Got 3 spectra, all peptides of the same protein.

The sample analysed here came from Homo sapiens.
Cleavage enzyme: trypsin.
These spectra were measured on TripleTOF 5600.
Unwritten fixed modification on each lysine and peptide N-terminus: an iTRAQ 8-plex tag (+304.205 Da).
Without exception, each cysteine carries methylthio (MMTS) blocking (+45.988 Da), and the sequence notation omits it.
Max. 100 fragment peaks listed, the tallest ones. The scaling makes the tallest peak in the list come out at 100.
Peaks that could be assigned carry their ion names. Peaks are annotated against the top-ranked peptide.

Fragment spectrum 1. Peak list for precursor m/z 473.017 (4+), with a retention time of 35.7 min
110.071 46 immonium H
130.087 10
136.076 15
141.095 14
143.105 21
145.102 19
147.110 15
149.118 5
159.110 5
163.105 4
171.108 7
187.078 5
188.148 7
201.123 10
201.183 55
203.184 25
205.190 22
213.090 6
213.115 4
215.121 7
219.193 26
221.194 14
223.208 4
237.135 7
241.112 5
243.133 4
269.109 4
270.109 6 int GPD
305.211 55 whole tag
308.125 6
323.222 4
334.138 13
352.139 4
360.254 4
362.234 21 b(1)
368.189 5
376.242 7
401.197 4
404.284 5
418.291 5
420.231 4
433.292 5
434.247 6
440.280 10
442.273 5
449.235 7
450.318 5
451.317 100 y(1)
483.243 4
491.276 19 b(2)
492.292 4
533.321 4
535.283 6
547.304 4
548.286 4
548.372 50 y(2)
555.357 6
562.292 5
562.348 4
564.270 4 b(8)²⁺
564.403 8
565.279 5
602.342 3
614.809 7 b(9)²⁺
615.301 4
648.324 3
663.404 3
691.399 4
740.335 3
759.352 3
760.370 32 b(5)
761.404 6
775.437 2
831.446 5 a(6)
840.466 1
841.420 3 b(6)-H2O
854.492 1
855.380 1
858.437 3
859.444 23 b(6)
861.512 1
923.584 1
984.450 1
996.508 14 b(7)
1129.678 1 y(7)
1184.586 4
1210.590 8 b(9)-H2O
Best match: GEGPDVHMTLPK, 0.99

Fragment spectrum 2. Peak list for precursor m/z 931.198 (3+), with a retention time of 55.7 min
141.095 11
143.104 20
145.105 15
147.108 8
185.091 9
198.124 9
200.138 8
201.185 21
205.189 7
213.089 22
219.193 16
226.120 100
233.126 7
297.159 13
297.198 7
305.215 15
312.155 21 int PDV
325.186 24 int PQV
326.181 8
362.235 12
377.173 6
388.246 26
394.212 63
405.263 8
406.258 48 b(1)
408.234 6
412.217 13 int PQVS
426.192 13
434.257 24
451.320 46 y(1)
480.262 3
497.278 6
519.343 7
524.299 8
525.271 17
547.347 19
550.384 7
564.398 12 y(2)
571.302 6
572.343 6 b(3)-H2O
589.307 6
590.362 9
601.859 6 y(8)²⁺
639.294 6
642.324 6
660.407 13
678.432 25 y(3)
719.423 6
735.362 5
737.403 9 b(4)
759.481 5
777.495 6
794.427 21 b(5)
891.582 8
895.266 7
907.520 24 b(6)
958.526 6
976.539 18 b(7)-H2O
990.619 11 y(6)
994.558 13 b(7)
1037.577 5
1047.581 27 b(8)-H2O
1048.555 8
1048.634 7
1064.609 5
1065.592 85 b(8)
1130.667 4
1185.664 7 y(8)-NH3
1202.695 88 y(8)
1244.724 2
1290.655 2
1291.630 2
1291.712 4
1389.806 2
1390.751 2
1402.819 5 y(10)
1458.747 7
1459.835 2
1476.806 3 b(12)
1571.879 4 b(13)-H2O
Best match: TPSFGISAPQVSIPDVNVNLK, 0.99

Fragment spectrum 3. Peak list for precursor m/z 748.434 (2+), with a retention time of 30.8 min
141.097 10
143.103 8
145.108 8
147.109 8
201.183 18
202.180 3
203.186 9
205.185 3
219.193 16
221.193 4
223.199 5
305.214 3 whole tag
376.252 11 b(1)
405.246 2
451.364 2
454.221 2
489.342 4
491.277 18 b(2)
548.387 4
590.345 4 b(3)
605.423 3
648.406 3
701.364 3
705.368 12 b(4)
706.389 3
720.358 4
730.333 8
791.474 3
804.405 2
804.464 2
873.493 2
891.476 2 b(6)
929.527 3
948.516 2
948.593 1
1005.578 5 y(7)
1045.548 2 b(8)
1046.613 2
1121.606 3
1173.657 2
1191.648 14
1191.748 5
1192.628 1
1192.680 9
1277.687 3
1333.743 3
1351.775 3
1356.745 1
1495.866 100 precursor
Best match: ADVDVSGPK, 0.99

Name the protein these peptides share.
Neuroblast differentiation-associated protein AHNAK (AHNAK, Q09666).